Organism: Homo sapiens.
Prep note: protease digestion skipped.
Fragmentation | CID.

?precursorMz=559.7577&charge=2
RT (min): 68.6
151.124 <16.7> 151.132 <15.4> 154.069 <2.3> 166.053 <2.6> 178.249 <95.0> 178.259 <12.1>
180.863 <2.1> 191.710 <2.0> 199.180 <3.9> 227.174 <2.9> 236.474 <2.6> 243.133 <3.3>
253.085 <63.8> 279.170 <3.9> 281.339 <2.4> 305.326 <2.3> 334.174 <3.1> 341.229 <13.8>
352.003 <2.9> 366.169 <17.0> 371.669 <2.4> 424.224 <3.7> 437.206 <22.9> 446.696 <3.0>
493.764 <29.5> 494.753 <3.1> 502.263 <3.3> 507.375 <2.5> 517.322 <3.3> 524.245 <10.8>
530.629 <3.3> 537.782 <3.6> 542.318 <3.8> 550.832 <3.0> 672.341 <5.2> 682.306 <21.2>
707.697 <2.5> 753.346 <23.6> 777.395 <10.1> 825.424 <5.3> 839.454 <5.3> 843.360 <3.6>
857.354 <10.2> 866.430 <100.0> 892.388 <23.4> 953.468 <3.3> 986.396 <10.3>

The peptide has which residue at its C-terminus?
Methionine [M].

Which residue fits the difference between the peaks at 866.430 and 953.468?
The two peaks differ by 87.038; this matches serine (S), residue mass 87.032.

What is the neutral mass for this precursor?
1117.501 Da, i.e. (m/z − 1.00728) × 2.

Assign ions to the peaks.
y1 166.05
y2 253.09
y3 366.17
b3 424.22
y4 437.21
b5 682.31
b6 753.35
b7 866.43
b8 953.47

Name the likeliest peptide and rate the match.
#1 YLFEEAISM(ox), 99%

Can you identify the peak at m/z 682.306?
It is b5 at m/z 682.306: the first 5 residues (YLFEE), charge 1+.

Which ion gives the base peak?
The identity of the m/z 866.430 peak is b7: the first 7 residues (YLFEEAI), charge 1+.

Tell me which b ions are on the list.
b3, b5, b6, b7 and b8.

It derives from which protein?
WD repeat- and FYVE domain-containing protein 4 (WDFY4, Q6ZS81), residues 1238 to 1246.